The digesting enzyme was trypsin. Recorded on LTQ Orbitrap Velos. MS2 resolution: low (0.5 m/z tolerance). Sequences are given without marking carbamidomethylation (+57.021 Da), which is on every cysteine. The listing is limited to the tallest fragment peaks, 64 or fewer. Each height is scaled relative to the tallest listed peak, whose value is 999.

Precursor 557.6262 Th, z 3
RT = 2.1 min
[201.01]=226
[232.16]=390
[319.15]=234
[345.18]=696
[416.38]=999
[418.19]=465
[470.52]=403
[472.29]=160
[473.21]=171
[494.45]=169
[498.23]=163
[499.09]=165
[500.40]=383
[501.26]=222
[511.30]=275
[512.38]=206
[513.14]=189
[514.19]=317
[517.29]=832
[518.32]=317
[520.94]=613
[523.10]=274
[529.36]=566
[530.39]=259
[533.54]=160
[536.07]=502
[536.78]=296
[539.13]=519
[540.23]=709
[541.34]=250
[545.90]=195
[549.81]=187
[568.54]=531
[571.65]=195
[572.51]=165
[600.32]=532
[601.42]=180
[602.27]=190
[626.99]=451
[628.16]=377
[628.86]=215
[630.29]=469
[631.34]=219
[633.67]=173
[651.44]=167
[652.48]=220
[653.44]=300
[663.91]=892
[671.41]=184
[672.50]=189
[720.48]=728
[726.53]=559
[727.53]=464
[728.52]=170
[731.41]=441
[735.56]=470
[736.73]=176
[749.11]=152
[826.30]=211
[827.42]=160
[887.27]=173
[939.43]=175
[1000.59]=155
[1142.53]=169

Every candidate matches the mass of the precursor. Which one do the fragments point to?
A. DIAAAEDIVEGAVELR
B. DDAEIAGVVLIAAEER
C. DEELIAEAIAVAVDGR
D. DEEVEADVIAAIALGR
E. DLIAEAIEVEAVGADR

D, i.e. DEEVEADVIAAIALGR.

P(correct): 90%
Identified fragments: 232.16 y2 | 345.18 y3 | 416.38 y4 | 473.21 b4 | 511.30 y5-H2O | 529.36 y5 | 530.39 y5 iso1 | 571.65 b11^2 | 600.32 y6 | 601.42 y6 iso1 | 602.27 b5 | 653.44 y7-H2O | 663.91 b13^2 | 671.41 y7 | 720.48 b14^2 | 749.11 b15^2 | 887.27 b8 | 1000.59 b9 | 1142.53 b11